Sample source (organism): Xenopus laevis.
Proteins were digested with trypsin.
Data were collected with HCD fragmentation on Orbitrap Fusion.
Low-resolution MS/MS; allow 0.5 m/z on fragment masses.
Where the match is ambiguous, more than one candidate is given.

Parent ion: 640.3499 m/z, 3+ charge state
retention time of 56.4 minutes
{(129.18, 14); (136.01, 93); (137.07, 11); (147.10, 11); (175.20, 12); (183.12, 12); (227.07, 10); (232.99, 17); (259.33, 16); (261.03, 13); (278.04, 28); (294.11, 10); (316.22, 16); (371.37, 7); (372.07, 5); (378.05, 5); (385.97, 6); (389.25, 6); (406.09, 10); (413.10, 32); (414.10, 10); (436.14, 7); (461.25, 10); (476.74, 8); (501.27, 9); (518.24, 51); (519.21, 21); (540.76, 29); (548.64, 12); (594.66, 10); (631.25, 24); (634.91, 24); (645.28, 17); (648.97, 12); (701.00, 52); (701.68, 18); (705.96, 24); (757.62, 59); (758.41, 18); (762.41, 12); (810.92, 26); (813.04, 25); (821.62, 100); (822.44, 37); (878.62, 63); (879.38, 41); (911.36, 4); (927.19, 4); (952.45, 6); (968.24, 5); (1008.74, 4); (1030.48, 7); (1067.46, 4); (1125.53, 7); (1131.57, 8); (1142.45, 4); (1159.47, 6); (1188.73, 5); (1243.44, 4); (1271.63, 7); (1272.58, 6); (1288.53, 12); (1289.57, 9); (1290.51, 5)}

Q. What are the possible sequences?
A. YNQLLRIEEELGSKAR (very high)

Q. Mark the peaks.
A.
Y immonium: 136.01
y1: 175.20
b2-NH3: 261.03
b2: 278.04
y6(2+): 316.22
b3: 406.09
y8-H2O(2+): 436.14
y4: 461.25
y5: 518.24
y6: 631.25
b10(2+): 645.28
y12(2+): 701.00
b11(2+): 701.68
y13(2+): 757.62
y14(2+): 821.62
y15(2+): 878.62
b8: 1030.48
y10: 1131.57
b9-NH3: 1142.45
b9: 1159.47
b10-NH3: 1271.63
b10-NH3 iso1: 1272.58
b10: 1288.53
b10 iso1: 1289.57